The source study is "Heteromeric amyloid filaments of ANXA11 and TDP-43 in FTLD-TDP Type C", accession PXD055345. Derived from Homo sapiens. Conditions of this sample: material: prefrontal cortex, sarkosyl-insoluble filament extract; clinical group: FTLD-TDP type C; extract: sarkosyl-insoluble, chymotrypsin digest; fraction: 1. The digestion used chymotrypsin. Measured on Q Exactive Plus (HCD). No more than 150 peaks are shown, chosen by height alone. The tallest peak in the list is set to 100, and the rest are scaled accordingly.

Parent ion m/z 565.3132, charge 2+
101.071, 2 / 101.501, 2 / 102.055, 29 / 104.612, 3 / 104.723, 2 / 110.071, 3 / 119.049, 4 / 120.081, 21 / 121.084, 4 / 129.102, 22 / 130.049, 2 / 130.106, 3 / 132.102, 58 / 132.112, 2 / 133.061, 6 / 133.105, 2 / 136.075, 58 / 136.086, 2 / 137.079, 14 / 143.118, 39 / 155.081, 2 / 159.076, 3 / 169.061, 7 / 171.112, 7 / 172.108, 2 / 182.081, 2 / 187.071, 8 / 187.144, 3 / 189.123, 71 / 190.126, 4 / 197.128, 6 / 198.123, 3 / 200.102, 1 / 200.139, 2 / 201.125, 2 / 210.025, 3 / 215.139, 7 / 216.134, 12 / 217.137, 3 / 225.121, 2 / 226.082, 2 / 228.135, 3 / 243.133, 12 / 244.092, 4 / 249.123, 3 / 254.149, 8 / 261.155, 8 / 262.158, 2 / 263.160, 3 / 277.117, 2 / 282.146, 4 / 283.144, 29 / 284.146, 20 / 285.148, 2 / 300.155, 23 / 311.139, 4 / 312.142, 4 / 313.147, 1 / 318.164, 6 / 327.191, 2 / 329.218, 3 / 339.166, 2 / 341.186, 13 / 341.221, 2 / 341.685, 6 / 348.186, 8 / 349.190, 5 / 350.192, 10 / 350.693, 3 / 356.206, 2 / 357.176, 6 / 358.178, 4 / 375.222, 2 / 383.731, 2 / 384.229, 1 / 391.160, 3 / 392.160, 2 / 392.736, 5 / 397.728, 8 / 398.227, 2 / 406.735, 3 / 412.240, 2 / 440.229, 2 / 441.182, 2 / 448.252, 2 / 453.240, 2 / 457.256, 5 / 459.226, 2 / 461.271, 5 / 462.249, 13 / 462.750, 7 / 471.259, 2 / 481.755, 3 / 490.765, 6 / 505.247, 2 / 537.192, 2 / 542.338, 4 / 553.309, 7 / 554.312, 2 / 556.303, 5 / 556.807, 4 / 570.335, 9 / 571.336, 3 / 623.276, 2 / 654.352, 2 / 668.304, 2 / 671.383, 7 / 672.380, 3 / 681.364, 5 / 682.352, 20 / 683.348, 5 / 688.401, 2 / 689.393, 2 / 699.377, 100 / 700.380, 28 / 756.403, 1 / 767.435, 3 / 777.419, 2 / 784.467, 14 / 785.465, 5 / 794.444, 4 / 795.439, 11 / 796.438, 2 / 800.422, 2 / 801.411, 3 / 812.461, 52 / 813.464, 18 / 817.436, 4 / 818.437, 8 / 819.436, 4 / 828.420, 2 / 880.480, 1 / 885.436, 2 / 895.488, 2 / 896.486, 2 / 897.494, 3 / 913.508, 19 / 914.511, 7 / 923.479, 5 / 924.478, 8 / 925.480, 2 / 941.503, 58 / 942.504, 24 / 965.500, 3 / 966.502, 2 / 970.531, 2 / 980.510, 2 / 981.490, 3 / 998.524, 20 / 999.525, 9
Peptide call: QARTIEIEGL
ID confidence: 0.99
PTMs: none
Calculated mass: 1128.6139 Da
Error: -1.8 ppm
Matched intensity: 64%
Bonds covered: 7 of 9
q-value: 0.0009
Source protein: Alpha-internexin (INA, Q16352)
Residues: 320-329
Order taken from the database: Q1-A2, T4-I5
Annotation: [(101.071, "a1"), (102.055, "immonium E"), (132.102, "y1"), (133.105, "y1 iso1"), (159.076, "internal-EG-CO"), (169.061, "internal-EG-H2O"), (171.112, "y2-H2O"), (172.108, "a2"), (187.071, "internal-EG"), (187.144, "internal-TI-CO"), (189.123, "y2"), (190.126, "y2 iso1"), (197.128, "internal-TI-H2O"), (200.102, "b2"), (215.139, "internal-TI"), (225.121, "internal-IE-H2O"), (243.133, "internal-IE"), (300.155, "y3-H2O"), (318.164, "y3"), (341.186, "b6-H2O++"), (341.685, "b6-H2O++ iso1"), (350.192, "b6++"), (350.693, "b6++ iso1"), (356.206, "b3"), (397.728, "b7-H2O++"), (398.227, "b7-H2O++ iso1"), (406.735, "b7++"), (440.229, "b4-NH3"), (462.249, "b8-H2O++"), (462.750, "b8-H2O++ iso1"), (471.259, "b8++"), (490.765, "b9-H2O++"), (542.338, "a5"), (553.309, "b5-NH3"), (554.312, "b5-NH3 iso1"), (556.303, "p-H2O++"), (556.807, "p-H2O++ iso1"), (570.335, "b5"), (571.336, "b5 iso1"), (671.383, "a6"), (672.380, "a6 iso1"), (681.364, "b6-H2O"), (682.352, "b6-NH3"), (699.377, "b6"), (700.380, "b6 iso1"), (784.467, "a7"), (785.465, "a7 iso1"), (794.444, "b7-H2O"), (795.439, "b7-NH3"), (796.438, "b7-NH3 iso1"), (812.461, "b7"), (813.464, "b7 iso1"), (913.508, "a8"), (914.511, "a8 iso1"), (924.478, "b8-NH3"), (925.480, "b8-NH3 iso1"), (941.503, "b8"), (942.504, "b8 iso1"), (970.531, "a9"), (980.510, "b9-H2O"), (981.490, "b9-NH3"), (998.524, "b9"), (999.525, "b9 iso1")]